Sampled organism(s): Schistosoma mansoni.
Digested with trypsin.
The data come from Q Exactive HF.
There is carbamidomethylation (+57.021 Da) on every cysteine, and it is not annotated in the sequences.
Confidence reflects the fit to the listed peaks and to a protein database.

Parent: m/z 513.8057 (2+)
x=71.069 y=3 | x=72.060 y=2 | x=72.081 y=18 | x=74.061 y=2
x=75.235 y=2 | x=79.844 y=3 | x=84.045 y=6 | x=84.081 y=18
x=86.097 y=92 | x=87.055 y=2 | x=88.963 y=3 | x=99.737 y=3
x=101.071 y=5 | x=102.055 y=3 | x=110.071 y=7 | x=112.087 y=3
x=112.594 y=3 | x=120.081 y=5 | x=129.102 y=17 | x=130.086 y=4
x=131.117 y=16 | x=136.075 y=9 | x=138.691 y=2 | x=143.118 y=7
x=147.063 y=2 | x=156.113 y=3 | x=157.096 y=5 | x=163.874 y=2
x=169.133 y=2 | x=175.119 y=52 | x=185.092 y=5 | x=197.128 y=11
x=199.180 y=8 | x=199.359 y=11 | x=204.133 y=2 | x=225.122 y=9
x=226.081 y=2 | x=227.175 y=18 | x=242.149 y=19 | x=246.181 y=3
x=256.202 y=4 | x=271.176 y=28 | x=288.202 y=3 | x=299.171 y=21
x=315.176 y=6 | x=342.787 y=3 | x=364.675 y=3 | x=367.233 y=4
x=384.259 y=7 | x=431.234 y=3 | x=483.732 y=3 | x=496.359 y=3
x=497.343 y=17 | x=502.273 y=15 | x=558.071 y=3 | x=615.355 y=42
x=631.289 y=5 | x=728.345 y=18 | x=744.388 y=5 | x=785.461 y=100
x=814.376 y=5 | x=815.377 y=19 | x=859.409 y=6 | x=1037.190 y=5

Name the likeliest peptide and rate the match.
1. LQGILAAGQR | 99%

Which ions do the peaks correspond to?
{"y1": 175.119, "y4": 431.234, "y5": 502.273, "y6": 615.355, "y8": 785.461, "b2": 242.149, "b3": 299.171, "b2-NH3": 225.122, "a3": 271.176, "int(IL-CO)": 199.180, "int(IL)": 227.175, "imm. Q-NH3": 84.045, "imm. L/I": 86.097, "imm. Q": 101.071, "imm. R-NH3": 112.087}